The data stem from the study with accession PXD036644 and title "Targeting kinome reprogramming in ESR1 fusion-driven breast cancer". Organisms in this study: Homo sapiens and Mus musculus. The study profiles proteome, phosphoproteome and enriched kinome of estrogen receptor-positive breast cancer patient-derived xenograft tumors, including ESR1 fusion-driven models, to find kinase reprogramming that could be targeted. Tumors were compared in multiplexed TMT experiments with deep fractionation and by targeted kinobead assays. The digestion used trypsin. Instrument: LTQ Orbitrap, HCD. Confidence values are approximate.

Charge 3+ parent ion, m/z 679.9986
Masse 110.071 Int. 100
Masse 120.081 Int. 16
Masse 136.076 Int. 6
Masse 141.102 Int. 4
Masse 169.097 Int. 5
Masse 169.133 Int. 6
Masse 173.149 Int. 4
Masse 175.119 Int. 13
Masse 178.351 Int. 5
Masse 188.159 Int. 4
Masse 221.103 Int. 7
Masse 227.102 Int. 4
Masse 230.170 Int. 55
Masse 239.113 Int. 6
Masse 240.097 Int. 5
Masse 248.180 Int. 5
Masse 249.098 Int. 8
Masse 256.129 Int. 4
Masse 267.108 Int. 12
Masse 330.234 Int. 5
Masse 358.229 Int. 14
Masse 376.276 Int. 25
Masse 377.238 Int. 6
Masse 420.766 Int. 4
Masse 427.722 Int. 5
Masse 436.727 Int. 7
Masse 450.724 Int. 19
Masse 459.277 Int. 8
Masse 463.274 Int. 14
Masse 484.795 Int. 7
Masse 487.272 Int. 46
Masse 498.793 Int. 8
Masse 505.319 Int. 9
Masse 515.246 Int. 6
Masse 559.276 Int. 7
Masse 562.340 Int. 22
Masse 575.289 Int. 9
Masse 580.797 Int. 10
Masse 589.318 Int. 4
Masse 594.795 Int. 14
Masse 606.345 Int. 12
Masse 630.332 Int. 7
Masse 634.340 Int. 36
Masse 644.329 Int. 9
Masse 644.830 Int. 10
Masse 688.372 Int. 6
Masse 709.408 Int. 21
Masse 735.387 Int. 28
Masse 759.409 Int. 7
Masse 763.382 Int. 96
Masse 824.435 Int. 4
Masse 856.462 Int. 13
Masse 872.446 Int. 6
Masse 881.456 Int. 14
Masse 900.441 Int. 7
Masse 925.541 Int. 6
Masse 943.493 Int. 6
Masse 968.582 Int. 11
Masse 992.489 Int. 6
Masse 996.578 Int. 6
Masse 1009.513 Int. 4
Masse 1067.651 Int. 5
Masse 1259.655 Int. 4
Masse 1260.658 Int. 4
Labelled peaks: 110.07 = imm(H), 120.08 = imm(F), 230.17 = intact tag, 239.11 = int. EH-CO, 249.10 = int. EH-H2O, 267.11 = int. EH, 330.23 = a1, 358.23 = b1, 376.28 = y1, 450.72 = b5++, 459.28 = a2, 487.27 = b2, 505.32 = y2, 515.25 = b6++, 562.34 = y3, 606.35 = a3, 634.34 = b3, 709.41 = y4, 735.39 = a4, 763.38 = b4, 824.44 = y5, 872.45 = a5, 881.46 = y6, 900.44 = b5, 992.49 = y7-NH3, 1009.51 = y7
Matches: {"(tmt)-QEFEHEQGDFGEK(tmt)": "99%"}
Chemical formula: C84[13C]8H134N20[15N]2O30
Calculated mass: 2036.9845 Da
Error: -5.2 ppm
Matched intensity: 69%
Bond coverage: 12 of 12
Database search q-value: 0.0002